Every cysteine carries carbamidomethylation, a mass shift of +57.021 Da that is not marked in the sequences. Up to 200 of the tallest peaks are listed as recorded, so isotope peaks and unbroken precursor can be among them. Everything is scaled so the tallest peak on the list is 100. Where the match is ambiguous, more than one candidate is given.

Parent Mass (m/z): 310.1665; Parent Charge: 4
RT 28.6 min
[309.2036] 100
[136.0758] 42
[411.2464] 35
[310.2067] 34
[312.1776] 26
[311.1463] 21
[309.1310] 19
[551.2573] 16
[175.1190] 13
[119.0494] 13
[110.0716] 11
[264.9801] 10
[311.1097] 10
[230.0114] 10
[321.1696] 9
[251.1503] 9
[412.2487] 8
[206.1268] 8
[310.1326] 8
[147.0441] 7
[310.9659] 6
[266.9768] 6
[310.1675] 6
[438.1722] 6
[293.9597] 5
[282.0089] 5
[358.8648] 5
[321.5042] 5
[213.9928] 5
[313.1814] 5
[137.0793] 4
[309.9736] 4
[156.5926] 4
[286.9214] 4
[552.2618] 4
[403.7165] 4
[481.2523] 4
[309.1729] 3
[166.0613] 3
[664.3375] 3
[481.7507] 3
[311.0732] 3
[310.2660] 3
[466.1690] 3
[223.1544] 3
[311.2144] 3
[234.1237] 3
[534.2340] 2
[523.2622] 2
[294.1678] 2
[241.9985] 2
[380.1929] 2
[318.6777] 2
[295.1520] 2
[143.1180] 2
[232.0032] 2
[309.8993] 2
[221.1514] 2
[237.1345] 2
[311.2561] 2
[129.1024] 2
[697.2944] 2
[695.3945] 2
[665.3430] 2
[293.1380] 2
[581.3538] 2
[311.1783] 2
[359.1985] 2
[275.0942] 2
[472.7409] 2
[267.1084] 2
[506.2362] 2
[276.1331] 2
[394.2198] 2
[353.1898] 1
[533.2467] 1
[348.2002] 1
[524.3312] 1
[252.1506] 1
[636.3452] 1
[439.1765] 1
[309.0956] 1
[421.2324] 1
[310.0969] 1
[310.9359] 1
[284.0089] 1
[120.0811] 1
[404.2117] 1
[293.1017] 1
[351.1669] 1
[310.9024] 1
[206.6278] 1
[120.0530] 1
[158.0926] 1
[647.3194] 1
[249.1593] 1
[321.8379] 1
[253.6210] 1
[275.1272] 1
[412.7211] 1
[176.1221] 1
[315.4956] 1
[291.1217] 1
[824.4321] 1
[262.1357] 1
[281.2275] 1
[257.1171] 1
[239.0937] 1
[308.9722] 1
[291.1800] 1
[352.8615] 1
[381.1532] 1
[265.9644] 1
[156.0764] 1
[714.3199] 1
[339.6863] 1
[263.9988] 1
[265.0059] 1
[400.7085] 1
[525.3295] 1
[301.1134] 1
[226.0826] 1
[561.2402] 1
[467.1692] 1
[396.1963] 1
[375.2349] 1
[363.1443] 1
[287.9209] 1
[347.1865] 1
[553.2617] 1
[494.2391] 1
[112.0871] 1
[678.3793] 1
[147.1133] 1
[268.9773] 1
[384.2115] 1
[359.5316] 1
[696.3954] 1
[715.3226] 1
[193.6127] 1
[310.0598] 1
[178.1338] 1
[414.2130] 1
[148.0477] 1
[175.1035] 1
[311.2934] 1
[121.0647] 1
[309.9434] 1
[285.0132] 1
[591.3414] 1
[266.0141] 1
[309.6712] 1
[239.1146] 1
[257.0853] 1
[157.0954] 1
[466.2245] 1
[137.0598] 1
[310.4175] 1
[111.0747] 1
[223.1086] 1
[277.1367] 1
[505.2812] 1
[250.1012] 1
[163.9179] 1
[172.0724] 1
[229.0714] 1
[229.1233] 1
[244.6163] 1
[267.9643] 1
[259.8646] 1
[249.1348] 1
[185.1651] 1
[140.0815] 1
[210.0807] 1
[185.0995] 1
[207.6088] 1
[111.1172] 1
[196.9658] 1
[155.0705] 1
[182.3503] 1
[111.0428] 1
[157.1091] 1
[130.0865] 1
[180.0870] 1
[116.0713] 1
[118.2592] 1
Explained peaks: 136.0758 is imm(Y) | 411.2464 is y3 | 312.1776 is y2 | 175.1190 is y1 | 110.0716 is imm(H) | 321.1696 is y8(3+) | 251.1503 is int LH | 412.2487 is y3+i | 206.1268 is y3(2+) | 310.1675 is precursor(4+) | 438.1722 is int HENG | 358.8648 is y9(3+) | 321.5042 is y8(3+)+i | 313.1814 is y2+i | 137.0793 is imm(Y)+i | 156.5926 is y2(2+) | 403.7165 is y7-18(2+) | 481.2523 is y8(2+) | 481.7507 is y8(2+)+i | 223.1544 is int LH-28 | 523.2622 is b9-18(2+) | 294.1678 is y2-18 | 380.1929 is int LHE | 295.1520 is y2-17 | 237.1345 is int VH | 697.2944 is b6-17 | 695.3945 is y6 | 581.3538 is y5 | 359.1985 is y9(3+)+i | 472.7409 is y8-17(2+) | 267.1084 is int HE | 394.2198 is y3-17 | 348.2002 is y6(2+) | 524.3312 is y4 | 439.1765 is int HENG+i | 404.2117 is y7-17(2+) | 206.6278 is y3(2+)+i | 158.0926 is y1-17 | 249.1593 is a2 | 321.8379 is y8(3+)+2i | 412.7211 is y7(2+) | 176.1221 is y1+i | 824.4321 is y7 | 291.1800 is y5(2+) | 381.1532 is int HEN | 714.3199 is b6 | 339.6863 is y6-17(2+) | 525.3295 is y4+i | 301.1134 is int ENG | 494.2391 is int LHEN | 112.0871 is imm(R-17) | 359.5316 is y9(3+)+2i | 696.3954 is y6+i | 715.3226 is b6+i | 414.2130 is b3 | 239.1146 is int HE-28 | 157.0954 is y2(2+)+i | 310.4175 is precursor(4+)+i | 111.0747 is imm(H)+i | 172.0724 is int NG | 207.6088 is b3(2+) | 157.1091 is y1-18
Candidate: YLHENGIVHR
Reliability: very strong, 99%
Modifications: none
Monoisotopic mass: 1236.6364 Da
Precursor error: +0.4 ppm
Matched intensity: 39%
Measured neutral mass: 1236.637 Da
Order not fixed by the main ion series: none

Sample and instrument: Species of origin: Homo sapiens. How were the ions fragmented? By HCD.